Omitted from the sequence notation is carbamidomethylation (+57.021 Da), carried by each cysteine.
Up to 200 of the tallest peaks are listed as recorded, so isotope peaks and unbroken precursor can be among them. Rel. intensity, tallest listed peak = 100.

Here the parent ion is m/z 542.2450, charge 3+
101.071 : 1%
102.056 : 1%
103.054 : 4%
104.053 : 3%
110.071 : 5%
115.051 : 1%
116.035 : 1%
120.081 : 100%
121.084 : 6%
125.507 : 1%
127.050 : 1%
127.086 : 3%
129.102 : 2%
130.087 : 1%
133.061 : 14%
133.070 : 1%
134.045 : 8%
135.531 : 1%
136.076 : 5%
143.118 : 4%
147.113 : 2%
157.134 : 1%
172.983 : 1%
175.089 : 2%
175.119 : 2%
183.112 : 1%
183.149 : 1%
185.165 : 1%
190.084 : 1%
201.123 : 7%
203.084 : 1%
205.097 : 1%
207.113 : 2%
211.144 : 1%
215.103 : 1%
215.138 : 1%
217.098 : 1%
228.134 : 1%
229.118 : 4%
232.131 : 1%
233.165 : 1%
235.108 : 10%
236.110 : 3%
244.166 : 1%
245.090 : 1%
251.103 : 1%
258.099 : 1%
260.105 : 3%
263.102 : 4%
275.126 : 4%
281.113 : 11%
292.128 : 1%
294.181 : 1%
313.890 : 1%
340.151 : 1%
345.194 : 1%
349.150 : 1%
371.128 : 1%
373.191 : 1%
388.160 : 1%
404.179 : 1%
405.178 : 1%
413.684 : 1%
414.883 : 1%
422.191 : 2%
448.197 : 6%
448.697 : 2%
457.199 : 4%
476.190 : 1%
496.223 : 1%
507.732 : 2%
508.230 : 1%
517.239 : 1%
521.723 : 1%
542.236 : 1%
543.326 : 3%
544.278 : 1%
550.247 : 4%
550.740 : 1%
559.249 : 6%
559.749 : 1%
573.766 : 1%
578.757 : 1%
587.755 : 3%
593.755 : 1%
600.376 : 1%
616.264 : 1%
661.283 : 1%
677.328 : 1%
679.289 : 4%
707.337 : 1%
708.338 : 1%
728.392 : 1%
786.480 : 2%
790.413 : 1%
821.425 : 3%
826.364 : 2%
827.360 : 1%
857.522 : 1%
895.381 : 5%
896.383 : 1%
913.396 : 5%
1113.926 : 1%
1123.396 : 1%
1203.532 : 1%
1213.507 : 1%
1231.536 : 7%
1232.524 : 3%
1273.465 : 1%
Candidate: HHFQEFSFGGGLFD
Probability: 0.99
Competing matches: none close
PTMs: none | Monoisotopic mass: 1623.7106 Da | From protein: DnaJ homolog subfamily B member 9 (DNAJB9, Q9UBS3) | Species: Homo sapiens
Assignments: 101.071 = immonium Q | 102.056 = immonium E | 110.071 = immonium H | 115.051 = int. GG | 116.035 = y1-H2O | 120.081 = immonium F | 121.084 = immonium F iso1 | 134.045 = y1 | 205.097 = int. FG | 207.113 = int. FS-CO | 217.098 = int. FS-H2O | 228.134 = int. GGL | 235.108 = int. FS | 236.110 = int. FS iso1 | 263.102 = y2-H2O | 275.126 = b2 | 281.113 = y2 | 292.128 = int. SFG | 340.151 = b5(2+) | 349.150 = int. SFGG | 404.179 = b3-H2O | 405.178 = b6-NH3(2+) | 413.684 = b6(2+) | 422.191 = b3 | 448.197 = b7-H2O(2+) | 448.697 = b7-H2O(2+) iso1 | 457.199 = b7(2+) | 521.723 = b8-H2O(2+) | 542.236 = int. HFQE | 550.247 = b4 | 550.740 = b9-NH3(2+) | 559.249 = b9(2+) | 559.749 = b9(2+) iso1 | 578.757 = b10-H2O(2+) | 587.755 = b10(2+) | 616.264 = b11(2+) | 661.283 = b5-H2O | 679.289 = b5 | 826.364 = b6 | 827.360 = b6 iso1 | 895.381 = b7-H2O | 896.383 = b7-H2O iso1 | 913.396 = b7 | 1203.532 = y11 | 1213.507 = b11-H2O | 1231.536 = b11

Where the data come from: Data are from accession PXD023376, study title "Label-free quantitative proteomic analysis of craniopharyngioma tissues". The sample comes from Homo sapiens. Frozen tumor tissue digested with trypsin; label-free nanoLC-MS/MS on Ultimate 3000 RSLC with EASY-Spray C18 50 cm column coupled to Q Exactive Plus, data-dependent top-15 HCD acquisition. Conditions of this sample: material: tumor tissue; clinical group: adamantinomatous craniopharyngioma. The protease used was trypsin. Acquired on Q Exactive Plus with HCD.